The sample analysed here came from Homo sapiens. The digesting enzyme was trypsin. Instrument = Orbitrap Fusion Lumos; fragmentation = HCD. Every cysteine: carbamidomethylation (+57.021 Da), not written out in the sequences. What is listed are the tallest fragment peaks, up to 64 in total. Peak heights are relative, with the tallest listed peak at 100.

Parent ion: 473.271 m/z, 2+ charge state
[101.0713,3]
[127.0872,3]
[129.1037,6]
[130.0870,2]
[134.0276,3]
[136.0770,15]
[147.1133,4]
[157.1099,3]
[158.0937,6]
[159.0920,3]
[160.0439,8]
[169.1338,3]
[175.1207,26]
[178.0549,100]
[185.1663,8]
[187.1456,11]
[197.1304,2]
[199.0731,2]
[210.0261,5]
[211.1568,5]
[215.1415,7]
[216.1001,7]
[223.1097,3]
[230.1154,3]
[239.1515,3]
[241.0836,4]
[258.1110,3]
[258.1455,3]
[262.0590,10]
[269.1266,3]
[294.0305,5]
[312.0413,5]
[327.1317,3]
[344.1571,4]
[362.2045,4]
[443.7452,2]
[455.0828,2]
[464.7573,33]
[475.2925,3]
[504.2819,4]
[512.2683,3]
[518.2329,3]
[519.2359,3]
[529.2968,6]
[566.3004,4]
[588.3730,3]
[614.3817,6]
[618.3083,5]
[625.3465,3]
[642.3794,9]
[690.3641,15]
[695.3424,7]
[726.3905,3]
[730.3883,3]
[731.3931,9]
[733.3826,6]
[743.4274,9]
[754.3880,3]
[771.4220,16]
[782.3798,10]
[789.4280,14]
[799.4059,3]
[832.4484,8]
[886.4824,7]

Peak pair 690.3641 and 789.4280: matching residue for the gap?
Observed 99.0639, residue mass 99.0684, matched to valine (V).

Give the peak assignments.
y1 +R = 175.1207; y4 +SLE = 504.2819; y5 +W = 690.3641; y6 +V = 789.4280; b4 = 529.2968; b5 +L = 642.3794; b6 +E = 771.4220; y1-H2O = 157.1099; y1-NH3 = 158.0937; b2-NH3 = 239.1515; b4-NH3 = 512.2683; b5-NH3 = 625.3465; a5 = 614.3817; a6 = 743.4274; parent-NH3++ = 464.7573; imm W = 159.0920

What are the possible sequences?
{"RVWSLER": 0.99}